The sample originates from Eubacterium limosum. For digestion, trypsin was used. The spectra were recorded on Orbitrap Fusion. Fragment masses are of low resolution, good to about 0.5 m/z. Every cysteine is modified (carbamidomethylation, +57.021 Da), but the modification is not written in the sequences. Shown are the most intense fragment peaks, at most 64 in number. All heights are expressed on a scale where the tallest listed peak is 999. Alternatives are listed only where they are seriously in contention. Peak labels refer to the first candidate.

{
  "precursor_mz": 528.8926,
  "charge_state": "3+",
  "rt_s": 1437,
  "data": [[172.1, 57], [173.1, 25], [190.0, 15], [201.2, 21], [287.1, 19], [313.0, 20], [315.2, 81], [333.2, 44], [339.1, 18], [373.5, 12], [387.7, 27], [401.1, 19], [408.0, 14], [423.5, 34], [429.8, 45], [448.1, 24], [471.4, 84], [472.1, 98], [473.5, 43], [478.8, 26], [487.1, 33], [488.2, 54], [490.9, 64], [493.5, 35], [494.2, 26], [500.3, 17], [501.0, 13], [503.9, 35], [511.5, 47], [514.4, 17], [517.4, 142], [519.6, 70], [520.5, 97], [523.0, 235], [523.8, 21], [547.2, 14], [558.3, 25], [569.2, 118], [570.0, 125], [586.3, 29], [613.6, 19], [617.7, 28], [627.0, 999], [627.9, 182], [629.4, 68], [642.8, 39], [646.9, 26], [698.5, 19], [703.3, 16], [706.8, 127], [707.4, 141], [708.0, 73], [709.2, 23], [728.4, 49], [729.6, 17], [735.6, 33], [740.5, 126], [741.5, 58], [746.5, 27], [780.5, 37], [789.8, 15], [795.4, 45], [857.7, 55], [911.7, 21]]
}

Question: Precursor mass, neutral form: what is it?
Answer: Computed: 1583.656 Da. Method: (m/z − 1.00728) × 3.

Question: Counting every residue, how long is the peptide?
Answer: 13 amino acid residues.

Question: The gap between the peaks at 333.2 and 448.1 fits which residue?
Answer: Peak-to-peak difference 114.9; matches aspartate (D), residue mass 115.0.

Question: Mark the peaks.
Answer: 315.2 b3-18, 333.2 b3, 423.5 y7^2+, 448.1 b4, 523.0 precursor-18^3+, 569.2 y9^2+, 627.0 y10^2+, 706.8 y11^2+, 746.5 y6

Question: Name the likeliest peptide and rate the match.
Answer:
1) DGCDYEVEVYAHK (0.99)